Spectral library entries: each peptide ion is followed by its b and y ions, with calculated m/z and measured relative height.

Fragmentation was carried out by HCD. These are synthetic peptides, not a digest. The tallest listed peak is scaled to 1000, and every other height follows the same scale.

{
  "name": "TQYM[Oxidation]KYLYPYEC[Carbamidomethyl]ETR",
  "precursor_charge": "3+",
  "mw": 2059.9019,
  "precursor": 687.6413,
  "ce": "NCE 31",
  "peakList": [[175.12, 50, "y(1)+"], [230.11, 200, "b(2)+"], [276.17, 90, "y(2)+"], [393.18, 50, "b(3)+"], [405.21, 20, "y(3)+"], [416.19, 30, "b(6)++"], [429.18, 10, "y(6)++"], [472.73, 10, "b(7)++"], [477.70, 510, "y(7)++"], [540.21, 30, "b(4)+"], [559.23, 60, "y(8)++"], [565.24, 150, "y(4)+"], [668.31, 40, "b(5)+"], [694.28, 320, "y(5)+"], [761.36, 20, "y(11)++"], [831.37, 140, "b(6)+"], [857.35, 320, "y(6)+"], [916.41, 40, "y(13)++"], [944.45, 140, "b(7)+"], [954.40, 1000, "y(7)+"], [1107.52, 70, "b(8)+"], [1117.46, 120, "y(8)+"], [1230.55, 50, "y(9)+"], [1393.61, 40, "y(10)+"], [1521.70, 10, "y(11)+"]]
}

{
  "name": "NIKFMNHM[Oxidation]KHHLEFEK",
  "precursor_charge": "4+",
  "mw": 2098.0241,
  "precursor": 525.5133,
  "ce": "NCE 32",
  "peakList": [[147.11, 1000, "y(1)+"], [228.13, 153, "b(2)+"], [276.16, 133, "y(2)+"], [401.71, 479, "y(6)++"], [423.22, 275, "y(3)+"], [443.22, 61, "b(7)++"], [451.22, 92, "y(10)+++"], [470.24, 153, "y(7)++"], [503.30, 71, "b(4)+"], [534.29, 112, "y(8)++"], [552.27, 265, "y(4)+"], [581.94, 122, "y(13)+++"], [607.80, 92, "y(9)++"], [624.64, 214, "y(14)+++"], [634.34, 61, "b(5)+"], [665.35, 235, "y(5)+"], [676.33, 61, "y(10)++"], [733.35, 82, "y(11)++"], [798.87, 122, "y(12)++"], [802.41, 255, "y(6)+"], [872.41, 122, "y(13)++"], [936.46, 102, "y(14)++"], [939.47, 133, "y(7)+"]]
}

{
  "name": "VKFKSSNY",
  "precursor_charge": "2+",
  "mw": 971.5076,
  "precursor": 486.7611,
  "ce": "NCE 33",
  "peakList": [[182.08, 310, "y(1)+"], [228.17, 160, "b(2)+"], [296.12, 80, "y(2)+"], [375.24, 80, "b(3)+"], [383.16, 10, "y(3)+"], [396.22, 30, "b(7)++"], [437.23, 320, "y(7)++"], [470.19, 50, "y(4)+"], [503.33, 20, "b(4)+"], [590.37, 20, "b(5)+"], [598.28, 180, "y(5)+"], [677.40, 30, "b(6)+"], [745.35, 1000, "y(6)+"], [791.44, 110, "b(7)+"], [873.45, 200, "y(7)+"]]
}

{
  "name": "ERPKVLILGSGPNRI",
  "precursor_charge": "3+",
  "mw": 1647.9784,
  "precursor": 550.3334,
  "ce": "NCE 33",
  "peakList": [[250.15, 40, "y(4)++"], [278.66, 20, "y(5)++"], [286.15, 80, "b(2)+"], [305.69, 20, "b(5)++"], [322.18, 20, "y(6)++"], [362.23, 150, "b(6)++"], [402.25, 20, "y(3)+"], [407.23, 30, "y(8)++"], [418.77, 160, "b(7)++"], [475.31, 40, "b(8)++"], [499.30, 120, "y(4)+"], [503.82, 10, "b(9)++"], [511.30, 80, "b(4)+"], [556.32, 170, "y(5)+"], [610.37, 110, "b(5)+"], [624.38, 40, "b(12)++"], [643.35, 220, "y(6)+"], [700.37, 1000, "y(7)+"], [723.45, 230, "b(6)+"], [813.46, 500, "y(8)+"], [836.54, 190, "b(7)+"], [926.54, 80, "y(9)+"], [949.62, 10, "b(8)+"], [1039.63, 10, "y(10)+"]]
}

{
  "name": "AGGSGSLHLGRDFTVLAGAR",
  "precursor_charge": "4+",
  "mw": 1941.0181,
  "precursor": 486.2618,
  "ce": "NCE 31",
  "peakList": [[129.07, 340, "b(2)+"], [175.12, 140, "y(1)+"], [186.09, 40, "b(3)+"], [244.15, 30, "y(5)++"], [303.18, 210, "y(3)+"], [374.21, 530, "y(4)+"], [471.60, 270, "y(13)+++"], [487.30, 570, "y(5)+"], [509.29, 50, "y(14)+++"], [538.30, 80, "y(15)+++"], [553.31, 30, "y(10)++"], [557.31, 200, "y(16)+++"], [581.82, 660, "y(11)++"], [586.32, 210, "y(17)+++"], [605.33, 490, "y(18)+++"], [624.33, 860, "y(19)+++"], [628.31, 40, "b(13)++"], [638.36, 850, "y(12)++"], [678.84, 60, "b(14)++"], [687.41, 150, "y(7)+"], [706.89, 1000, "y(13)++"], [728.37, 30, "b(15)++"], [763.43, 230, "y(14)++"], [784.91, 30, "b(16)++"], [806.95, 170, "y(15)++"], [834.48, 90, "y(8)+"], [835.46, 310, "y(16)++"], [878.98, 80, "y(17)++"], [949.51, 40, "y(9)+"]]
}

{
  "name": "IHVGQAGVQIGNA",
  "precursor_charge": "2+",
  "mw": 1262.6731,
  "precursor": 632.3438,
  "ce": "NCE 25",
  "peakList": [[204.10, 400, "y(2)+"], [251.15, 140, "b(2)+"], [261.12, 410, "y(3)+"], [350.22, 90, "b(3)+"], [374.20, 400, "y(4)+"], [381.72, 100, "b(8)++"], [445.75, 490, "b(9)++"], [502.29, 390, "b(10)++"], [530.80, 160, "b(11)++"], [535.30, 110, "b(5)+"], [587.82, 350, "b(12)++"], [601.33, 220, "y(6)+"], [606.34, 190, "b(6)+"], [658.35, 40, "y(7)+"], [663.36, 160, "b(7)+"], [729.39, 40, "y(8)+"], [762.43, 530, "b(8)+"], [890.48, 1000, "b(9)+"], [914.47, 20, "y(10)+"], [1003.57, 560, "b(10)+"], [1013.54, 30, "y(11)+"], [1060.59, 330, "b(11)+"]]
}

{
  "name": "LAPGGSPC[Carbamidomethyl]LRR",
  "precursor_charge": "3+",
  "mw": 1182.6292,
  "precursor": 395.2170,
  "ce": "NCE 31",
  "peakList": [[175.12, 80, "y(1)+"], [185.13, 50, "b(2)+"], [351.20, 60, "y(5)++"], [394.71, 30, "y(6)++"], [423.22, 120, "y(7)++"], [451.73, 1000, "y(8)++"], [500.26, 360, "y(9)++"], [535.78, 20, "y(10)++"], [701.39, 20, "y(5)+"]]
}

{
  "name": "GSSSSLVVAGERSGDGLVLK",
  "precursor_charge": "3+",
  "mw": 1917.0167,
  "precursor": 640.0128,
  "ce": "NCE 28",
  "peakList": [[145.06, 110, "b(2)+"], [147.11, 90, "y(1)+"], [260.20, 120, "y(2)+"], [359.27, 30, "y(3)+"], [406.16, 20, "b(5)+"], [472.78, 20, "y(9)++"], [519.24, 40, "b(6)+"], [529.37, 100, "y(5)+"], [537.30, 40, "y(10)++"], [565.81, 210, "y(11)++"], [601.33, 320, "y(12)++"], [618.31, 30, "b(7)+"], [650.86, 820, "y(13)++"], [700.40, 1000, "y(14)++"], [756.94, 490, "y(15)++"], [788.45, 20, "y(8)+"], [800.46, 610, "y(16)++"], [843.97, 440, "y(17)++"], [887.49, 400, "y(18)++"], [1201.65, 20, "y(12)+"]]
}

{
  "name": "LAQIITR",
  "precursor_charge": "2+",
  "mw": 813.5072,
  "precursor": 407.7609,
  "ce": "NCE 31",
  "peakList": [[175.12, 350, "y(1)+"], [185.13, 340, "b(2)+"], [276.17, 350, "y(2)+"], [313.19, 200, "b(3)+"], [389.25, 640, "y(3)+"], [426.27, 20, "b(4)+"], [502.33, 830, "y(4)+"], [630.39, 1000, "y(5)+"], [701.43, 730, "y(6)+"]]
}

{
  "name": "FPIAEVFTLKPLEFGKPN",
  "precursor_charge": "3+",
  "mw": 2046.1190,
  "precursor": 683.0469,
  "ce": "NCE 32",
  "peakList": [[133.06, 182, "y(1)+"], [230.11, 1000, "y(2)+"], [245.13, 398, "b(2)+"], [358.21, 216, "b(3)+"], [415.23, 114, "y(4)+"], [429.25, 114, "b(4)+"], [451.24, 375, "y(8)++"], [515.29, 114, "y(9)++"], [558.29, 125, "b(5)+"], [562.30, 170, "y(5)+"], [657.36, 216, "b(6)+"], [691.34, 125, "y(6)+"], [695.89, 182, "y(12)++"], [745.42, 102, "y(13)++"], [804.43, 148, "b(7)+"], [809.95, 91, "y(14)++"], [845.47, 432, "y(15)++"], [901.48, 773, "y(8)+"], [902.01, 239, "y(16)++"], [905.48, 91, "b(8)+"], [950.53, 114, "y(17)++"], [1029.57, 125, "y(9)+"], [1390.77, 91, "y(12)+"]]
}

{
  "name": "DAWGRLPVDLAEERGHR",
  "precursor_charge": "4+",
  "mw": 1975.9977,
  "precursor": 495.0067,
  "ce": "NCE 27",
  "peakList": [[175.12, 30, "y(1)+"], [187.07, 90, "b(2)+"], [327.68, 40, "y(5)++"], [350.18, 10, "b(6)++"], [373.15, 10, "b(3)+"], [398.71, 20, "b(7)++"], [426.89, 30, "y(11)+++"], [427.71, 50, "y(7)++"], [484.26, 110, "y(8)++"], [516.62, 10, "y(13)+++"], [535.63, 600, "y(14)+++"], [541.77, 210, "y(9)++"], [586.27, 20, "b(5)+"], [591.30, 50, "y(10)++"], [597.65, 1000, "y(15)+++"], [621.33, 20, "y(16)+++"], [639.83, 50, "y(11)++"], [699.36, 30, "b(6)+"]]
}

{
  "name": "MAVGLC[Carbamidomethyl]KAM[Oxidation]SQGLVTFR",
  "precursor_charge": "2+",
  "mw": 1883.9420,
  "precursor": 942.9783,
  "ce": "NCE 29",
  "peakList": [[175.12, 416, "y(1)+"], [203.08, 325, "b(2)+"], [302.15, 208, "b(3)+"], [322.19, 299, "y(2)+"], [423.24, 312, "y(3)+"], [692.41, 493, "y(6)+"], [707.35, 428, "y(12)++"], [792.41, 1000, "y(14)++"], [831.42, 520, "b(8)+"], [841.94, 740, "y(15)++"], [907.50, 480, "y(8)+"], [1054.54, 377, "y(9)+"], [1125.57, 987, "y(10)+"], [1253.67, 506, "y(11)+"], [1413.70, 766, "y(12)+"], [1583.80, 286, "y(14)+"]]
}

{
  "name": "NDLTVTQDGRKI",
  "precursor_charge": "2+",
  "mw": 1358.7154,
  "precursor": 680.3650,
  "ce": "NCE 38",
  "peakList": [[230.08, 1000, "b(2)+"], [260.20, 60, "y(2)+"], [343.16, 430, "b(3)+"], [409.23, 70, "y(7)++"], [444.21, 130, "b(4)+"], [473.32, 540, "y(4)+"], [588.35, 190, "y(5)+"], [716.40, 260, "y(6)+"], [817.45, 950, "y(7)+"], [916.52, 630, "y(8)+"], [1017.57, 890, "y(9)+"], [1130.65, 140, "y(10)+"]]
}

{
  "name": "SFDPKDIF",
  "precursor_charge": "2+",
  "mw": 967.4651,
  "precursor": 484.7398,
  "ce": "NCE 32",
  "peakList": [[166.09, 600, "y(1)+"], [235.11, 490, "b(2)+"], [279.17, 20, "y(2)+"], [310.18, 30, "y(5)++"], [350.13, 190, "b(3)+"], [394.20, 20, "y(3)+"], [522.29, 160, "y(4)+"], [575.28, 30, "b(5)+"], [619.34, 1000, "y(5)+"], [690.31, 360, "b(6)+"], [734.37, 170, "y(6)+"], [803.39, 130, "b(7)+"]]
}